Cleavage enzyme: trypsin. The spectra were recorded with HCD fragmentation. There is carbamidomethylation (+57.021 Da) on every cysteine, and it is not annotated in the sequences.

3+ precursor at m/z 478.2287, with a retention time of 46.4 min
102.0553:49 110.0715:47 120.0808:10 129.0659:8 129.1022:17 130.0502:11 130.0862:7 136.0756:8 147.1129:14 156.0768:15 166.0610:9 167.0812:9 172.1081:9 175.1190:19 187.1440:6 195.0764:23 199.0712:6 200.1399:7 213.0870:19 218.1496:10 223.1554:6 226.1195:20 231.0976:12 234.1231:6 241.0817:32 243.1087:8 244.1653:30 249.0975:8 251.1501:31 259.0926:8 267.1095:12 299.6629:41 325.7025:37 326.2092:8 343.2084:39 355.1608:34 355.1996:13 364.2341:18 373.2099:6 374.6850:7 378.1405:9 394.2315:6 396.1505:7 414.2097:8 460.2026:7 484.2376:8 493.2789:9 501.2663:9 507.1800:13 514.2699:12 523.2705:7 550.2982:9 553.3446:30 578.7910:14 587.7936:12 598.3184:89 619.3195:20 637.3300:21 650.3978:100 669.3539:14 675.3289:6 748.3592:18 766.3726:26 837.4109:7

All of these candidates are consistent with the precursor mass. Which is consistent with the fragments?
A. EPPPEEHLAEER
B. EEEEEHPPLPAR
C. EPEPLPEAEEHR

B fits best. Looking at matched b and y ions, we get 1 for A, 10 for B and 1 for C.

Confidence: 99%
Peak identities:
650.40 → y6
102.06 → a1
110.07 → Imm-H
343.21 → y3
325.70 → y6++
241.08 → b2-H2O
553.34 → y5
175.12 → y1
578.79 → y10-H2O++
231.10 → a2
514.27 → y9-H2O++
587.79 → y10++
172.11 → y3++
378.14 → int. EEH-H2O
259.09 → b2
396.15 → int. EEH
523.27 → y9++
394.23 → y7++